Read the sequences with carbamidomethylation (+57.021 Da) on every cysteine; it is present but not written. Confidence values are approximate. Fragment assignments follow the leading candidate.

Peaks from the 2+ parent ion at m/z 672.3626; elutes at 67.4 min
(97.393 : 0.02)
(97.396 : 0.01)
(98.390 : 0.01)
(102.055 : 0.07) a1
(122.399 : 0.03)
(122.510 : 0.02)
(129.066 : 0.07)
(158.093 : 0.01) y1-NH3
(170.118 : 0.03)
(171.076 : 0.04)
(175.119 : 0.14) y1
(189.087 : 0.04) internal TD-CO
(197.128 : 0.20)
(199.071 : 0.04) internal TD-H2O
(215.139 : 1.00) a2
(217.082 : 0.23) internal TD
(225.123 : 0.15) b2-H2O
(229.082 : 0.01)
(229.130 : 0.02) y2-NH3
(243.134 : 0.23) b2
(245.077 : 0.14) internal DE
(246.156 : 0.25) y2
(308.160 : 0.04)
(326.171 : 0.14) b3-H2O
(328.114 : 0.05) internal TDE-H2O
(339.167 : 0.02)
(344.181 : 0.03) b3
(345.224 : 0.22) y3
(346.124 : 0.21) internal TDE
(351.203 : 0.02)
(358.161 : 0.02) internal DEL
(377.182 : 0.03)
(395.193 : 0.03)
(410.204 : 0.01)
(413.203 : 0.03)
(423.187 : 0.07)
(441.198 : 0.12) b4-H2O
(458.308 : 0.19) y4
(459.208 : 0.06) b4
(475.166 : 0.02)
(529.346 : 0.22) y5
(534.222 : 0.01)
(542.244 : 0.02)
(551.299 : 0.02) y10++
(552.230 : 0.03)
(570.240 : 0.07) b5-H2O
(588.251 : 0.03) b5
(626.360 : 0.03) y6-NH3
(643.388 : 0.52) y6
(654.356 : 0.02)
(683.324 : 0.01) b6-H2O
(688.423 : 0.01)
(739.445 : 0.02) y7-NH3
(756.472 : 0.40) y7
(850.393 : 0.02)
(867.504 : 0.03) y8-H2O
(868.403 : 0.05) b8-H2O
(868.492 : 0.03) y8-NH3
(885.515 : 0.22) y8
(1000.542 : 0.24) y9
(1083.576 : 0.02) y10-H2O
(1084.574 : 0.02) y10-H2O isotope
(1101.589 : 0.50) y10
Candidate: EITDELNALVAR
Confidence in the match: high
Modified residues: none; Chemical formula: C57H98N16O21; Calculated mass: 1342.7092 Da; Precursor error: +1.0 ppm; Protein: phosphoenolpyruvate carboxykinase (GTP) (PLOB_00004381, A0ABN8QBF0); Organism: Porites lobata; Observed mass: 1342.711 Da; Residues whose order the peaks leave open: E1-I2

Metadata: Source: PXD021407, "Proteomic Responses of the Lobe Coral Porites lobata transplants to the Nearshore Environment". The sample originates from Porites lobata. Experimental condition: material: coral fragment; extract: host S9 post-mitochondrial protein fraction, tryptic digest. Protein cleavage by trypsin. These are HCD spectra acquired on Q Exactive.